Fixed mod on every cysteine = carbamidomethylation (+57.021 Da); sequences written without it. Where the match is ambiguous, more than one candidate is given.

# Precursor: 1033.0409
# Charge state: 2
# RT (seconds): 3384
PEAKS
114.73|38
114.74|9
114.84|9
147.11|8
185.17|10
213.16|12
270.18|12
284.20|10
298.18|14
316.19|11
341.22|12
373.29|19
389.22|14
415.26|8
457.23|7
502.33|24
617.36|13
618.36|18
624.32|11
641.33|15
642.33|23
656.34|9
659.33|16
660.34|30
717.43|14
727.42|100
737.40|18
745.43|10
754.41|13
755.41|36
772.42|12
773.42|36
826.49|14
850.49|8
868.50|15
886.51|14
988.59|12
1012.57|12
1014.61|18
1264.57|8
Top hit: LVAADTM[Oxidation]TSFWVPQLGGQK [high]
Matched intensity: 26% | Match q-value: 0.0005 | From protein: Quinol oxidase subunit 2 (qoxA, A0A1D2L6J8) | Order taken from the database: L1-V2, A4-F10, P13-L15, G16-Q18
Assigned peaks: {"147.11": "y1", "185.17": "a2", "213.16": "b2", "284.20": "b3", "389.22": "y4", "727.42": "y7", "826.49": "y8", "1012.57": "y9"}

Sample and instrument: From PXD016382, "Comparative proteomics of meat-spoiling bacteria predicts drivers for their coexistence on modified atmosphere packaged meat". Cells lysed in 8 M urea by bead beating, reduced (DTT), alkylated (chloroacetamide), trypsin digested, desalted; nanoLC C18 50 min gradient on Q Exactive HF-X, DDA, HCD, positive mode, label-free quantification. Experimental condition: material: bacterial cells; medium: meat simulation medium; time: exponential growth phase. Digestion protease: trypsin. Acquisition details: instrument Q Exactive HF-X, fragmentation HCD.